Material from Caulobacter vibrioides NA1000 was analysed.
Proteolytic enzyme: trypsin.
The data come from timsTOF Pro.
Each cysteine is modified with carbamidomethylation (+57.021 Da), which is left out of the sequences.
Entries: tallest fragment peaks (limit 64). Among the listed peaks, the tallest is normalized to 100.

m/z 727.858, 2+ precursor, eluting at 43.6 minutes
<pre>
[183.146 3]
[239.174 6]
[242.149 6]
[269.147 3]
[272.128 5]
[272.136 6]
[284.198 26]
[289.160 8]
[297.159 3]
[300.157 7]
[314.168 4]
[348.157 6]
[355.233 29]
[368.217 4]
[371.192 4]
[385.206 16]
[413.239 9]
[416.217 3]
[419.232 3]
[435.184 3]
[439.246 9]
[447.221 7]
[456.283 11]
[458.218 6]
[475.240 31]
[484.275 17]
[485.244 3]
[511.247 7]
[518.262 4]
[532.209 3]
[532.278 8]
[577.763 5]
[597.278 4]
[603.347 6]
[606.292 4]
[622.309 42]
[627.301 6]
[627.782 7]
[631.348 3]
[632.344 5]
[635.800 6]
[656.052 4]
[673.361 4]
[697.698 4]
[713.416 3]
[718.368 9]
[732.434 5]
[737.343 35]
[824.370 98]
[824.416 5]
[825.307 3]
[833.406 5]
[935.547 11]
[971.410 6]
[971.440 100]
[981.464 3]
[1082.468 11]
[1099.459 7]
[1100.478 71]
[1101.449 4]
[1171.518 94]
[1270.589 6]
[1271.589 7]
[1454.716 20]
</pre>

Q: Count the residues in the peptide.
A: A total of 12 residues.

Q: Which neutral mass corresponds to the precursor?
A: The expression (m/z − 1.00728) × 2 evaluates to 1453.701 Da.

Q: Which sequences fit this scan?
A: {"LAVAEFSDFWNR": "99%"}

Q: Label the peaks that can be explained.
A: 289.160 y2 +NR | 475.240 y3 +W | 622.309 y4 +F | 737.343 y5 +D | 824.370 y6 +S | 971.440 y7 +F | 1100.478 y8 +E | 1171.518 y9 +A | 1270.589 y10 +V | 635.800 y10^2 | 284.198 b3 +LAV | 355.233 b4 +A | 484.275 b5 +E | 631.348 b6 +F | 718.368 b7 +S | 833.406 b8 +D | 272.136 y2-NH3 | 458.218 y3-NH3 | 1082.468 y8-H2O | 456.283 a5 | 603.347 a6 | 1454.716 prec | 242.149 internal AVA | 300.157 internal VAE | 348.157 internal AEF | 371.192 internal AVAE | 447.221 internal VAEF | 1271.589 y10 isotope

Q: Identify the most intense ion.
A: For m/z 971.440, the assignment is y7: the last 7 residues (FSDFWNR), charge 1+.